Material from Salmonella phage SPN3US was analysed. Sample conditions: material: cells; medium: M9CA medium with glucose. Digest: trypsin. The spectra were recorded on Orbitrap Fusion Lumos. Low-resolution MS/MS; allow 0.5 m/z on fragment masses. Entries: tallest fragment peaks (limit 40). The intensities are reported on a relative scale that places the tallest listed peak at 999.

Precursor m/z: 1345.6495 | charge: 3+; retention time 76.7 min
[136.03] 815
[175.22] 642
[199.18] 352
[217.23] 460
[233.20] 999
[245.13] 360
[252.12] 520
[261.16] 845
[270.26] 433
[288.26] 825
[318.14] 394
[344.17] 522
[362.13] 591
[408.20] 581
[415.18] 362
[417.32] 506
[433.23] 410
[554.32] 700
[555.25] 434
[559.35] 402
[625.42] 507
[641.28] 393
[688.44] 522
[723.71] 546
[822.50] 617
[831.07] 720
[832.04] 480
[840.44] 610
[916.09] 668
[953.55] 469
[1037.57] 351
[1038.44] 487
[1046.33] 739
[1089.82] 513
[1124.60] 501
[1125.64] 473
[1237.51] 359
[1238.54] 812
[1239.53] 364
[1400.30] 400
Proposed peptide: YPTAGSSSASEAQPFYVNSPYGITLAHNGNLTNAHELR
Match confidence: 99%
Mods: none | Precursor error: +1.8 ppm | Explained intensity: 67% | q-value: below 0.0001 | Order taken from the database: Y1-P2, G5-E11, A12-Q13, P14-N18, P20-Y21, G22-I23, T24-A26, H27-N28, G29-N30, T32-N33
Fragment annotation: {"imm Y": 136.03, "y1": 175.22, "a2": 233.20, "b2": 261.16, "y2-H2O": 270.26, "y2": 288.26, "b3-H2O": 344.17, "b3": 362.13, "b4-H2O": 415.18, "y3": 417.32, "b4": 433.23, "y4": 554.32, "y5": 625.42, "y12²⁺": 688.44, "y15²⁺": 831.07, "y7": 840.44, "y17²⁺": 916.09, "y8": 953.55, "b11": 1038.44, "y19²⁺": 1046.33, "y20²⁺": 1089.82, "y10": 1124.60, "b13": 1237.51, "y11 or b24²⁺": 1238.54}